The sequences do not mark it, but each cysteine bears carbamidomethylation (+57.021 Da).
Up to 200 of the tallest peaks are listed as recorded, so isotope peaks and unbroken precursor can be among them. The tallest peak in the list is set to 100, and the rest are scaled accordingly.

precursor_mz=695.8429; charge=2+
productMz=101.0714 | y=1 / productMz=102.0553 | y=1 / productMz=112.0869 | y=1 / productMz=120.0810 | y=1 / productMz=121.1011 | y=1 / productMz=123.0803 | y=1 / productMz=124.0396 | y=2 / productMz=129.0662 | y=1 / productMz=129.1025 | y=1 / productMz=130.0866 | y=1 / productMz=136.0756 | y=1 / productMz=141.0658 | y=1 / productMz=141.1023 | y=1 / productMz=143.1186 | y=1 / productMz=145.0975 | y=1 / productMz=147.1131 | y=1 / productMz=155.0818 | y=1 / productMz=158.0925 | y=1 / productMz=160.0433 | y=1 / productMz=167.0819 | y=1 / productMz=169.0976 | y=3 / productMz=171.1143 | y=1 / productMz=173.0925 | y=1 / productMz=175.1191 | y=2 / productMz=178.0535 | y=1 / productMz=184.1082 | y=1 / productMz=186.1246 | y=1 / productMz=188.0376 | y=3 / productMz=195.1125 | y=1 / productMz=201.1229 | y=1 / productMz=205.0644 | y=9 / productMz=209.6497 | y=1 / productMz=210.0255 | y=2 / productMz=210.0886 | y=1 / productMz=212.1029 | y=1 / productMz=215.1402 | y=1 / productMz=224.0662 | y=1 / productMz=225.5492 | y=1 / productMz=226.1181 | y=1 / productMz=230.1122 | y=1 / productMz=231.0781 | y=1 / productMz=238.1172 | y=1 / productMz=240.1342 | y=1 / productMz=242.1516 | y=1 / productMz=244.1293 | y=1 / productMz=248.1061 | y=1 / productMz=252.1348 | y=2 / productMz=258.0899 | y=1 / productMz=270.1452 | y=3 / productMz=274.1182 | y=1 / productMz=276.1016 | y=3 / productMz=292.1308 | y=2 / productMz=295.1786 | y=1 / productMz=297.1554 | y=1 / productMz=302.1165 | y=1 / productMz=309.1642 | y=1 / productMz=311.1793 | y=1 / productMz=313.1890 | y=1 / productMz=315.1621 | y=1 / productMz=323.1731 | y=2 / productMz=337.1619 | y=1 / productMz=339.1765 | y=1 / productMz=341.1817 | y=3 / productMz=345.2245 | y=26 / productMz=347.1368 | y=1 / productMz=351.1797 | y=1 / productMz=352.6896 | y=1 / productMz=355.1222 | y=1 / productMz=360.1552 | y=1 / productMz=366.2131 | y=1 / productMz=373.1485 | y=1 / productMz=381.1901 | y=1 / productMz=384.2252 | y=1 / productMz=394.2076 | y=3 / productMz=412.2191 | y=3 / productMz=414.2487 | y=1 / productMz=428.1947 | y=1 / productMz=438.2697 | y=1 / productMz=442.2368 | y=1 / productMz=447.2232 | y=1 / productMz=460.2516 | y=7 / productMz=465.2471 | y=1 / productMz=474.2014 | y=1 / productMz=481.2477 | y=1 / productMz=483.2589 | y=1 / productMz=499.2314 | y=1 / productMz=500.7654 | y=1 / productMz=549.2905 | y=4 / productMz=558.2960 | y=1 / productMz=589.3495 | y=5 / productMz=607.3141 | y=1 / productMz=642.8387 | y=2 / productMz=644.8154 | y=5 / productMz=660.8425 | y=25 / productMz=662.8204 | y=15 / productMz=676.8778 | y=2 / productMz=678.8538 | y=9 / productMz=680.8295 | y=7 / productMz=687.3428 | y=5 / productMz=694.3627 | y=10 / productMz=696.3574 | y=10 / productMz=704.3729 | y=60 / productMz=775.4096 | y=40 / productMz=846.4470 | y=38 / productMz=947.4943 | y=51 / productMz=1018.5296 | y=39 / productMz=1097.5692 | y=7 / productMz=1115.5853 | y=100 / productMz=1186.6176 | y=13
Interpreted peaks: 175.12 is y(1), 345.22 is y(3), 460.25 is y(4), 607.31 is y(5), 704.37 is y(6), 775.41 is y(7), 846.45 is y(8), 947.49 is y(9), 1018.53 is y(10), 1115.59 is y(11), 558.30 is y(11)^2, 1186.62 is y(12), 205.06 is b(2), 276.10 is b(3), 158.09 is y(1)-NH3, 465.25 is y(9)-H2O^2, 500.77 is y(10)-H2O^2, 1097.57 is y(11)-H2O, 549.29 is y(11)-H2O^2, 141.07 is b(2)-CH4SO, 212.10 is b(3)-CH4SO, 258.09 is b(3)-H2O, 248.11 is a(3), 141.10 is internal-AP-CO, 143.12 is internal-GL-CO, 145.10 is internal-AT-CO, 155.08 is internal-AT-H2O, 169.10 is internal-AP, 171.11 is internal-GL, 173.09 is internal-AT, 226.12 is internal-ATA-H2O, 240.13 is internal-APA, 244.13 is internal-ATA, 252.13 is internal-PAT-H2O, 270.15 is internal-PAT, 341.18 is internal-APAT, 360.16 is internal-PFN[+0.9840], 412.22 is internal-PATAA, 112.09 is Imm-R-NH3, 120.08 is Imm-F
Matches: {"GM[+15.9949]APATAAPFN[+0.9840]GLR": "99%"}
Elemental formula: C60H95N17O19S
Calculated monoisotopic mass: 1389.6711 Da
Precursor mass error: +0.1 ppm
Explained intensity: 77%
Backbone bonds with an ion: 11 of 13
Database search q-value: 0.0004
From protein: Uncharacterized protein (CHLRE_02g079800v5, A0A2K3E0I6)
Position in protein: 130-143
Species: Chlamydomonas reinhardtii
Measured neutral mass: 1389.671 Da
Order not shown by the fragments: G1-M2, G12-L13

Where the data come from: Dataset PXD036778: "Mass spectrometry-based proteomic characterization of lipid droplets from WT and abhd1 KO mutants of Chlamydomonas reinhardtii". Source organism: Chlamydomonas reinhardtii. Recorded for this sample: material: isolated lipid droplets; treatment: nitrogen starvation; genotype: wild type. Enzymatic digestion was performed using trypsin. Spectrometer: Q Exactive HF.